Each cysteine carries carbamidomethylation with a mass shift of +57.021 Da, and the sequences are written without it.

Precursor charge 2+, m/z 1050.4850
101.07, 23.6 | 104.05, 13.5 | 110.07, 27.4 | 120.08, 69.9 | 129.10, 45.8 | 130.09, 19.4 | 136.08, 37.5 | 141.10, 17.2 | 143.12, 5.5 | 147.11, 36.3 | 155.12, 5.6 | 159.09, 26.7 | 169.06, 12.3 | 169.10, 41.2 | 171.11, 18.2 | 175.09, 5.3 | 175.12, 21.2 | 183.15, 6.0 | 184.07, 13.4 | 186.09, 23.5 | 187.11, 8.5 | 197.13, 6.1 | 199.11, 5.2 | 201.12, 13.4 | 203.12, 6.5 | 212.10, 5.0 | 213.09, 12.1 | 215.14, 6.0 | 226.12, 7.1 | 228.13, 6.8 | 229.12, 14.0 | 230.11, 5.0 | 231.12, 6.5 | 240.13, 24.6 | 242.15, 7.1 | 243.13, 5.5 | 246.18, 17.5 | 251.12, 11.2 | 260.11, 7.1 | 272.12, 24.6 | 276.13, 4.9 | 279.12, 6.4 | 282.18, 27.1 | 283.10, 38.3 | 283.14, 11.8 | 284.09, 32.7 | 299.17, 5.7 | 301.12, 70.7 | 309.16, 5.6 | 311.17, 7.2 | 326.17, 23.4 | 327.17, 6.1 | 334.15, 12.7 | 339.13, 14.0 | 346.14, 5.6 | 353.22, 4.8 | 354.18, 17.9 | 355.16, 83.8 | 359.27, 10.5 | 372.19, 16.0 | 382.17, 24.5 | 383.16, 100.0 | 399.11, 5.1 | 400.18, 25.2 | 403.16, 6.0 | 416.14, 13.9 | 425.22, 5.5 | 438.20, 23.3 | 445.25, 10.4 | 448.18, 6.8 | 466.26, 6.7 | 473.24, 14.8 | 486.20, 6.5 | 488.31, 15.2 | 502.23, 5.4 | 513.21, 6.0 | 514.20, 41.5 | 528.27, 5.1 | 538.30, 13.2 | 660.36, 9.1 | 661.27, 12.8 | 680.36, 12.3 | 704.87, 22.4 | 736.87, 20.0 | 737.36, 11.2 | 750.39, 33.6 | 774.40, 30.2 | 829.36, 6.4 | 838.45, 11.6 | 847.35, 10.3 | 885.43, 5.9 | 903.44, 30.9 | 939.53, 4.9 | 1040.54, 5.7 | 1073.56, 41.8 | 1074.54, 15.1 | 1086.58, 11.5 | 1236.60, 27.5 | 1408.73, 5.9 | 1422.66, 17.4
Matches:
#1 QGDVMFWYGIENGDEIVK | 0.99
Mods: none; Chemical formula: C95H138N22O30S; Mass error: -5.5 ppm; Explained intensity: 57%; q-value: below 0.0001; Protein's organism: Neurospora crassa; Measured neutral mass: 2098.955 Da
What each peak is: {"147.11": "y1", "246.18": "y2", "359.27": "y3", "488.31": "y4", "660.36": "y6", "774.40": "y7", "903.44": "y8", "1073.56": "y10", "1236.60": "y11", "186.09": "b2", "301.12": "b3", "400.18": "b4", "129.10": "y1-H2O", "130.09": "y1-NH3", "885.43": "y8-H2O", "528.27": "y10-H2O(2+)", "169.06": "b2-NH3", "283.10": "b3-H2O", "284.09": "b3-NH3", "382.17": "b4-H2O", "383.16": "b4-NH3", "513.21": "b5-H2O", "514.20": "b5-NH3", "661.27": "b6-NH3", "847.35": "b7-NH3", "101.07": "a1", "372.19": "a4", "143.12": "internal GI-CO", "171.11": "internal GI", "203.12": "internal VM-CO", "215.14": "internal IE-CO", "231.12": "internal VM", "243.13": "internal IE", "251.12": "internal MF-CO", "272.12": "internal GDV", "279.12": "internal MF", "334.15": "internal FW", "346.14": "internal DVM", "403.16": "internal GDVM", "416.14": "internal ENGD", "104.05": "imm. M", "120.08": "imm. F", "136.08": "imm. Y", "159.09": "imm. W"}

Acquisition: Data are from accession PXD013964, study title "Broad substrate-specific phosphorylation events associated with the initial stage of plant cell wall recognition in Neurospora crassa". The sample was taken from Neurospora crassa. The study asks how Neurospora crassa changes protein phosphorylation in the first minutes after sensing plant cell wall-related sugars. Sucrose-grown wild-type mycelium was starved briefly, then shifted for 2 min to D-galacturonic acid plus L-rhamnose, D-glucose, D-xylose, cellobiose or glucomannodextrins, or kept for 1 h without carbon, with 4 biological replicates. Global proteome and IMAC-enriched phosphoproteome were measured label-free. Sample conditions: strain: FGSC 2489; genotype: wild type; medium: Vogel's salts, pre-grown on 2% sucrose; treatment: cellobiose; dose: 0.5%; time: 2 minute. Protease used: trypsin. Acquired on Q Exactive.